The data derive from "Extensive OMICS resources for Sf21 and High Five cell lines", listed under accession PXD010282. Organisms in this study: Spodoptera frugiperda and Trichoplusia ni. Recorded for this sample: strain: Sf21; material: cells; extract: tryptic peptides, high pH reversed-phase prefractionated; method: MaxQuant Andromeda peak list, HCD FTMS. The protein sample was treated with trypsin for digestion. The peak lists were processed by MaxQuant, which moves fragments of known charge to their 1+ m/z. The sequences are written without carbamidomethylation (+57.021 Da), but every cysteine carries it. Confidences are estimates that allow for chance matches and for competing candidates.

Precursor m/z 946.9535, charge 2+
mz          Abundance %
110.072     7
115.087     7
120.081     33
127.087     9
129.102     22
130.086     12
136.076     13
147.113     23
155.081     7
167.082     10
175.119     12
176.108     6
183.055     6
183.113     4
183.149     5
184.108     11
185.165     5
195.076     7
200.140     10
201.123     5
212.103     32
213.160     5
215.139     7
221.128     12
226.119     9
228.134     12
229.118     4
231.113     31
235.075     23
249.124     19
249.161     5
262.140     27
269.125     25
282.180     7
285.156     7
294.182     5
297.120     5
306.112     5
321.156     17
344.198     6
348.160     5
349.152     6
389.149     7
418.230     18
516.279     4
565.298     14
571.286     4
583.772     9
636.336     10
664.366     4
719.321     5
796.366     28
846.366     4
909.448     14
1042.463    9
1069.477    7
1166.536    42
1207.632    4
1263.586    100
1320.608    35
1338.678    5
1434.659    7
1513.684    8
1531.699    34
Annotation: y1 +K 147.113, y2 +D 262.140, y4 +GV 418.230, y5 +F 565.298, y6 +A 636.336, y7 +C 796.366, y8 +I 909.448, y9 +C 1069.477, y10 +P 1166.536, y10++ 583.772, y11 +P 1263.586, y12 +G 1320.608, y13 +N 1434.659, y14 +P 1531.699, b2 +FT 249.124, y1-H2O 129.102, y1-NH3 130.086, y14-H2O 1513.684, b2-H2O 231.113, b3-H2O 344.198, a2 221.128, int(GP-CO) 127.087, int(GP) 155.081, int(PN-CO) 184.108, int(PN) 212.103, int(TI) 215.139, int(PNG) 269.125, imm. F 120.081
Candidate: FTIPNGPPCICAFGVDK
Match probability: 99%
Runners-up: none
Chemical formula: C85H129N21O24S2
Explained intensity: 70%
Backbone bonds with an ion: 14 of 16
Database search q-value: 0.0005
Precursor neutral mass: 1891.892 Da
Residues the ladder does not order: F1-T2, G14-V15